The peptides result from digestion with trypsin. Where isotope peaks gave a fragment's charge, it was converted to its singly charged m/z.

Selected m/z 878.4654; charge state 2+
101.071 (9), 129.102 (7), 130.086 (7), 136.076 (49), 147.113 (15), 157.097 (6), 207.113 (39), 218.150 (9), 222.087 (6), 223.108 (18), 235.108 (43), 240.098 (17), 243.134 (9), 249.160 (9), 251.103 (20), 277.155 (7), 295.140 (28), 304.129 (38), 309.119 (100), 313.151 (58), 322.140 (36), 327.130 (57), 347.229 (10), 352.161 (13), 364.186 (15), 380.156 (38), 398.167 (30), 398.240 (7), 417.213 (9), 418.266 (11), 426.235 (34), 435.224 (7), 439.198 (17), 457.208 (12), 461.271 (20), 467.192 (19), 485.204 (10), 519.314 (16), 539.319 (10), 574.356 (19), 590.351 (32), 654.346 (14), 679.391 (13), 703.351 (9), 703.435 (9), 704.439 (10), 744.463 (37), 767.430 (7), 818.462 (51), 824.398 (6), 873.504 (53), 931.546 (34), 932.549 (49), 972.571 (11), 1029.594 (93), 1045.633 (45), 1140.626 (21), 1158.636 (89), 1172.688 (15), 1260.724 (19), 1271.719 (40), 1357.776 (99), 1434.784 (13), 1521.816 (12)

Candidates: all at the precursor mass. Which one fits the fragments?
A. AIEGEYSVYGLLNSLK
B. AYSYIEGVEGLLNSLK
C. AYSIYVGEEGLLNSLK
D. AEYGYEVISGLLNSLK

B - AYSYIEGVEGLLNSLK. b and y ions matched in the spectrum: 5 for A, 15 for B, 12 for C and 6 for D.

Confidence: firm, 99%
Peak assignments: 129.102 (y1-H2O+), 130.086 (y1-NH3+), 136.076 (Imm-Y), 147.113 (y1+), 157.097 (internal-GV), 207.113 (a2+), 223.108 (internal-YS-CO), 235.108 (b2+), 243.134 (internal-IE), 249.160 (internal-YI-CO), 251.103 (internal-YS), 277.155 (internal-YI), 304.129 (b3-H2O+), 322.140 (b3+), 347.229 (y3+), 364.186 (internal-SYI), 398.240 (internal-GLLN), 457.208 (a4+), 461.271 (y4+), 467.192 (b4-H2O+), 485.204 (b4+), 574.356 (y5+), 744.463 (y7+), 873.504 (y8+), 972.571 (y9+), 1029.594 (y10+), 1140.626 (y11-H2O+), 1158.636 (y11+), 1271.719 (y12+), 1434.784 (y13+), 1521.816 (y14+)